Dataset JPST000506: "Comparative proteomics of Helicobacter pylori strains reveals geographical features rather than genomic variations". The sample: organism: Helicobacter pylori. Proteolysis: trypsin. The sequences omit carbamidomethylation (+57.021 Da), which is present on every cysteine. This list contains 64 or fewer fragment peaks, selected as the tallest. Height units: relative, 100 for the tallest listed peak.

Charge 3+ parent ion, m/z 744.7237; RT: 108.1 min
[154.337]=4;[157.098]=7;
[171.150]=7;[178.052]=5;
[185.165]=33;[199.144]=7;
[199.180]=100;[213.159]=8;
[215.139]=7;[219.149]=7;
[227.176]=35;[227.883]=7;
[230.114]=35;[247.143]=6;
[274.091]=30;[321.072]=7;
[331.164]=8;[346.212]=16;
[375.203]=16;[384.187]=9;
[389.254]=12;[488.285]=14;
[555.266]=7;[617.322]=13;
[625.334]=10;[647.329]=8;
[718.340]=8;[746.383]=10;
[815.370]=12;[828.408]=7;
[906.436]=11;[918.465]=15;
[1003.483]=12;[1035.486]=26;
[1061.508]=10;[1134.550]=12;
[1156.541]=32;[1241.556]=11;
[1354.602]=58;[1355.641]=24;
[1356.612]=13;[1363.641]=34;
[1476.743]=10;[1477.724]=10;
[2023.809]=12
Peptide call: IITQTAQLTQVEMQEENKK
Estimated confidence: very likely
Monoisotopic mass: 2231.1467 Da
Precursor mass error: +1.1 ppm
Backbone bonds with an ion: 8 of 18
Precursor neutral mass: 2231.149 Da
Residues the ladder does not order: T3-Q7, T9-Q10, M13-Q14, N17-K19
Assigned peaks: 389.254 -> y3; 647.329 -> y5; 906.436 -> y7; 1035.486 -> y8; 1134.550 -> y9; 1363.641 -> y11; 1476.743 -> y12; 1003.483 -> y17++; 227.176 -> b2; 199.180 -> a2; 331.164 -> TQT internal